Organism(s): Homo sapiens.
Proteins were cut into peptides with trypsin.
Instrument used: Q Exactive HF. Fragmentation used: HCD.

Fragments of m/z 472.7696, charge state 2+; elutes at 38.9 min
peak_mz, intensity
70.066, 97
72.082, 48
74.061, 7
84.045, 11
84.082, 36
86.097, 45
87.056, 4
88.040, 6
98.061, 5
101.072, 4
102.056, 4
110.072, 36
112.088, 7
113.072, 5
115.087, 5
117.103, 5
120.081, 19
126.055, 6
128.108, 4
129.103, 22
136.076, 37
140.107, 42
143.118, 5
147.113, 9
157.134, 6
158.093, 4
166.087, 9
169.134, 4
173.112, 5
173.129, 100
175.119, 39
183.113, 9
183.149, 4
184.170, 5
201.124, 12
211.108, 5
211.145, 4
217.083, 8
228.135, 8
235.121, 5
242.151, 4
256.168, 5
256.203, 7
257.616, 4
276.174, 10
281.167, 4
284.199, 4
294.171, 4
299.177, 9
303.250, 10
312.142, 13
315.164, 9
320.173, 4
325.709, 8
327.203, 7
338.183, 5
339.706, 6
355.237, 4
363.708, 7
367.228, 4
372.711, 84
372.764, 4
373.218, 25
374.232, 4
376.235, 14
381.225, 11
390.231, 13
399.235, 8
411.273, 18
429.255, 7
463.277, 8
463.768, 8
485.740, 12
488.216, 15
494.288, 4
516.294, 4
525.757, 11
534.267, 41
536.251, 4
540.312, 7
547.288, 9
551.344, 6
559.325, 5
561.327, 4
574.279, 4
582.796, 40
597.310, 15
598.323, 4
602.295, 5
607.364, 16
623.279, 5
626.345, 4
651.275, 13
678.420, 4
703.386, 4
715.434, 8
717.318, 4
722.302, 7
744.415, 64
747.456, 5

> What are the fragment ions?
  166.087 y_1
  607.364 y_4
  744.415 y_5
  372.711 y_5++
  429.255 y_6++
  201.124 b_2
  338.183 b_3
  494.288 b_4
  339.706 b_5++
  390.231 b_6++
  363.708 y_5-H2O++
  183.113 b_2-H2O
  320.173 b_3-H2O
  381.225 b_6-H2O++
  173.129 a_2
  463.768 precursor-H2O++
  74.061 imm(T)
  86.097 imm(L/I)
  110.072 imm(H)
  112.088 imm(R-NH3)
  120.081 imm(F)

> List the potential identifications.
* SIHRK(prop)TF - 0.90

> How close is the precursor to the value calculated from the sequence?
The m/z calculates to 472.7693, so the error is +0.7 ppm.

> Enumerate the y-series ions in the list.
y1, y4, y5 and y6.

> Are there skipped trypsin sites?
1 missed: after R4.

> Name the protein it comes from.
Alpha-centractin (ACTR1A, P61163), residues 370 to 376.